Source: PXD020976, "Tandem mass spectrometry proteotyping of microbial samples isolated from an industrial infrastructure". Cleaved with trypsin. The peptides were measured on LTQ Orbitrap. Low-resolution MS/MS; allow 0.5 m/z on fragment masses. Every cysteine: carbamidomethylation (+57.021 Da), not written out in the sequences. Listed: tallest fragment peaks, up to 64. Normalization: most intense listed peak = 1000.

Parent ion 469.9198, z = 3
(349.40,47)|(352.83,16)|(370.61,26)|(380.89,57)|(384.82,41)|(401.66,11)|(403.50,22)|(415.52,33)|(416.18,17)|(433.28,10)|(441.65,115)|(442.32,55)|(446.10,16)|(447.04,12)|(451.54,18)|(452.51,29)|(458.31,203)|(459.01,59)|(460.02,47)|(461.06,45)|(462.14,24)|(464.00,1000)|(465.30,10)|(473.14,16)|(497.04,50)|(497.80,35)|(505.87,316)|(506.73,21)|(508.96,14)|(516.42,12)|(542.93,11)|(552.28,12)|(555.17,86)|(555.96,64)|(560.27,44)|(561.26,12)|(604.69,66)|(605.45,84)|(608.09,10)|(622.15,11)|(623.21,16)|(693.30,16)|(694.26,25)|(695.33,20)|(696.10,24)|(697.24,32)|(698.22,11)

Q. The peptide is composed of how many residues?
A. Residues: 13.

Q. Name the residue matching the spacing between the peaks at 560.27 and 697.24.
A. The interval measures 136.97 and matches histidine (H), residue mass 137.06.

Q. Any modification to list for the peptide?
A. Nope.

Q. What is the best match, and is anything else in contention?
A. QAVVQNAHNSALR, probability 0.99

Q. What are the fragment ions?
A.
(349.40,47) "y6^2+"|(352.83,16) "?"|(370.61,26) "?"|(380.89,57) "?"|(384.82,41) "y7^2+"|(401.66,11) "?"|(403.50,22) "?"|(415.52,33) "?"|(416.18,17) "?"|(433.28,10) "?"|(441.65,115) "y8^2+"|(442.32,55) "?"|(446.10,16) "?"|(447.04,12) "?"|(451.54,18) "?"|(452.51,29) "?"|(458.31,203) "?"|(459.01,59) "?"|(460.02,47) "?"|(461.06,45) "?"|(462.14,24) "?"|(464.00,1000) "p-H2O^3+"|(465.30,10) "?"|(473.14,16) "?"|(497.04,50) "?"|(497.80,35) "?"|(505.87,316) "y9^2+"|(506.73,21) "?"|(508.96,14) "?"|(516.42,12) "?"|(542.93,11) "?"|(552.28,12) "?"|(555.17,86) "y10^2+"|(555.96,64) "?"|(560.27,44) "y5"|(561.26,12) "y5 isotope"|(604.69,66) "?"|(605.45,84) "?"|(608.09,10) "?"|(622.15,11) "?"|(623.21,16) "?"|(693.30,16) "?"|(694.26,25) "?"|(695.33,20) "?"|(696.10,24) "?"|(697.24,32) "y6"|(698.22,11) "y6 isotope"

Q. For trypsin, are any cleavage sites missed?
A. No, none.

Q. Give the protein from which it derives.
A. Small ribosomal subunit protein bS20 (rpsT, B2UBA6, Ralstonia pickettii), residues 13 to 25.

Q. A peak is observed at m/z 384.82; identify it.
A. It is y7^2+ at m/z 384.82: the last 7 residues (AHNSALR), charge 2+.